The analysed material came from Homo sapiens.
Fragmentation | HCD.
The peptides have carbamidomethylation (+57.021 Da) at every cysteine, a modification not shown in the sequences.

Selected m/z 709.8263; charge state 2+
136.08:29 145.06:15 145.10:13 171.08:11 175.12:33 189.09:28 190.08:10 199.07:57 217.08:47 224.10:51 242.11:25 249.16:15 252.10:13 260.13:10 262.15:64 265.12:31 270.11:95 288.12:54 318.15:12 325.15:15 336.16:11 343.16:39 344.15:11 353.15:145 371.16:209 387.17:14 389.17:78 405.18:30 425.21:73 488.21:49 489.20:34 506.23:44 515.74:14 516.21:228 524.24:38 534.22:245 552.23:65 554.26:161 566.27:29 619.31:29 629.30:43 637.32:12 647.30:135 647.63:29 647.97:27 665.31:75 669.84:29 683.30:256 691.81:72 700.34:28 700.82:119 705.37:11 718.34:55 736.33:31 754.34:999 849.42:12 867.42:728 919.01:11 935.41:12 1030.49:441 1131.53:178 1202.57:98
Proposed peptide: ESATYIAEEYSR
ID confidence: secure
Chemical formula: C61H91N15O24
Mass error: +1.3 ppm
Explained intensity: 81%
From protein: DNA replication licensing factor MCM3 (MCM3, P25205)
Position in protein: 585-596
Assignments: 754.34 -> y6, 867.42 -> y7, 1030.49 -> y8, 683.30 -> y5, 534.22 -> b5-H2O, 371.16 -> b4-H2O, 1131.53 -> y9, 554.26 -> y4, 647.30 -> b6-H2O, 700.82 -> precursor-H2O^2, 1202.57 -> y10, 270.11 -> b3-H2O, 389.17 -> b4, 665.31 -> b6, 425.21 -> y3, 552.23 -> b5, 262.15 -> y2, 199.07 -> b2-H2O, 718.34 -> b7-H2O, 288.12 -> b3, 217.08 -> b2, 524.24 -> a5, 175.12 -> y1, 736.33 -> y6-H2O, 265.12 -> internal-TY, 566.27 -> y9^2, 136.08 -> imm Y, 189.09 -> a2, 515.74 -> y8^2, 318.15 -> internal-ATY-H2O, 336.16 -> internal-ATY, 260.13 -> a3